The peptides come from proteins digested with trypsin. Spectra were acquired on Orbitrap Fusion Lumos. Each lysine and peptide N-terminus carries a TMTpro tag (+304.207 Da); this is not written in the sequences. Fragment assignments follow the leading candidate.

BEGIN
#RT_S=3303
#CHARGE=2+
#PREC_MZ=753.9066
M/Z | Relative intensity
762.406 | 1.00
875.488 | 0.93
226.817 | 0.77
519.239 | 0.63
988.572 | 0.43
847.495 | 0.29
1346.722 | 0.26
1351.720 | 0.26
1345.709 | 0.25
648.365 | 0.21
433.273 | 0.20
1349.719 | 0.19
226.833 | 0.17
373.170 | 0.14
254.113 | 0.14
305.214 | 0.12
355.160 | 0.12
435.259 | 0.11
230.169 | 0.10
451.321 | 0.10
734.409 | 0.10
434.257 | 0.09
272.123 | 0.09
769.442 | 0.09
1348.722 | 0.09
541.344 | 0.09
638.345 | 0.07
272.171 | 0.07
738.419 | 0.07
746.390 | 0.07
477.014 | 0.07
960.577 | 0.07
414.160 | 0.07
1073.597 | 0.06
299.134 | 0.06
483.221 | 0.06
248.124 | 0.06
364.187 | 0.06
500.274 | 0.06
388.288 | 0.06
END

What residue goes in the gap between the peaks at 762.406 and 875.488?
The interval measures 113.082 and matches leucine or isoleucine (L/I), residue mass 113.084.

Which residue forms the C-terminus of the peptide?
Alanine, written A.

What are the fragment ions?
248.124 y3, 254.113 internal-PSS-H2O, 272.123 internal-PSS, 305.214 tag ion, 373.170 internal-PSST, 433.273 b2, 519.239 y6, 648.365 b4, 734.409 a5, 762.406 b5, 847.495 a6, 875.488 b6, 960.577 a7, 988.572 b7

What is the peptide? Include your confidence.
GASQNIIPSSTGA (very high)

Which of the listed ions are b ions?
b2, b4, b5, b6 and b7.

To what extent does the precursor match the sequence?
With a calculated m/z of 753.9078, the error comes to -1.6 ppm.

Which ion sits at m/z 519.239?
m/z 519.239 is assigned as y6, that is, the last 6 residues (PSSTGA), charge 1+.

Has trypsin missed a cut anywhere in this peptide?
No missed cleavages.